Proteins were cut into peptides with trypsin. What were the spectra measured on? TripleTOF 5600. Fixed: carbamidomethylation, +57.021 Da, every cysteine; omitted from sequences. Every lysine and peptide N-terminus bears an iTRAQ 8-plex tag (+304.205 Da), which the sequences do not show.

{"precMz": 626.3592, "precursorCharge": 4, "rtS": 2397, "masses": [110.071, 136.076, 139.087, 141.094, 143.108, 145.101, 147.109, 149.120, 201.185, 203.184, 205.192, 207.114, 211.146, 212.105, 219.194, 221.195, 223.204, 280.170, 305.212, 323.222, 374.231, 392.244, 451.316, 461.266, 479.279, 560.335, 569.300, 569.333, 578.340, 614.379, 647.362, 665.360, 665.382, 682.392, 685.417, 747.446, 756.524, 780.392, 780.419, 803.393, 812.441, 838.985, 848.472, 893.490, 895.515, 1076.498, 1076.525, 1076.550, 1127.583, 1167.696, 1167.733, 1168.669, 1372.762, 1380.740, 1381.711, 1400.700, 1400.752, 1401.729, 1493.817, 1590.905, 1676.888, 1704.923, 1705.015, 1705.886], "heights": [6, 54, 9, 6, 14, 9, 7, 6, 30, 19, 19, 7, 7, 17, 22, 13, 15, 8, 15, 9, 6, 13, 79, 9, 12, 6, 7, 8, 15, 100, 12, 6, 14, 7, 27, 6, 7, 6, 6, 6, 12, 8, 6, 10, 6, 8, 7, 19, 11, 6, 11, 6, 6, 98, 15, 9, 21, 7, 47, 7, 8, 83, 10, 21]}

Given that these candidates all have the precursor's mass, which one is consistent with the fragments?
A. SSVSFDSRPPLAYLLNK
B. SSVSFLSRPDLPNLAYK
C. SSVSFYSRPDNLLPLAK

B, that is, SSVSFLSRPDLPNLAYK.

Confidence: 0.99
Matched peaks:
ion	m/z
y2+	614.38
b10+	1380.74
b13+	1704.92
y1+	451.32
imm. Y	136.08
b11+	1493.82
y3+	685.42
b3+	578.34
cleaved tag	305.21
b4+	665.38
b1+	392.24
b5+	812.44
b4-H2O+	647.36
b2+	479.28
b2-H2O+	461.27
b12+	1590.91
b8+	1168.67
b3-H2O+	560.34
y5-NH3+	895.52